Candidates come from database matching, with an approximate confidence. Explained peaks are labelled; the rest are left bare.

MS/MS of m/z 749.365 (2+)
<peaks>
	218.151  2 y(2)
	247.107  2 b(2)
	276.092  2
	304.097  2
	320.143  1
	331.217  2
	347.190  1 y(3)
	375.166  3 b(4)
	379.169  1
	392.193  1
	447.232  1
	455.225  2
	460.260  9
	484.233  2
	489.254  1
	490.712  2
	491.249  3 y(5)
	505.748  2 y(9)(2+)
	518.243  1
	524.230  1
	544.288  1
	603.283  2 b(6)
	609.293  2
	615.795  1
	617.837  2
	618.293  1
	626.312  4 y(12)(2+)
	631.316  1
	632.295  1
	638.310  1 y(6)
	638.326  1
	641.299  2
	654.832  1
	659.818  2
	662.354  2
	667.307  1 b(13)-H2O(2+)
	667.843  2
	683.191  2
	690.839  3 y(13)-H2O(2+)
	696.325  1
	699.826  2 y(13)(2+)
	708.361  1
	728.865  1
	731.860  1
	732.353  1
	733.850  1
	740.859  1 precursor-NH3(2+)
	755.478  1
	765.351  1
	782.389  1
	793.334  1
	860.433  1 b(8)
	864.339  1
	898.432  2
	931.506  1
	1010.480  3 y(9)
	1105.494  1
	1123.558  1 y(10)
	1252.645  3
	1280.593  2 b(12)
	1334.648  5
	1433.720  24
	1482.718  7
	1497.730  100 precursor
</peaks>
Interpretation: VM[Oxidation]AGLDKEFSGEAK
Certainty: fairly confident
Modifications: oxidation on M2; Formula: C64H104N16O23S; Cleavages seen: 9 of 13; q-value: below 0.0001; From protein: Energy-dependent translational throttle protein EttA (ettA, A0A0H3CA59); Taxon: Caulobacter vibrioides; Order taken from the database: A3-G4, K7-E8, S10-G11, A13-K14

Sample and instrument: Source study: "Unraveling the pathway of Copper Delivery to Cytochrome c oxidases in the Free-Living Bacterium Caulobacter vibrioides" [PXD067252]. The sample was taken from Caulobacter vibrioides NA1000. Enzyme used for proteolysis: trypsin. Measured on timsTOF Pro.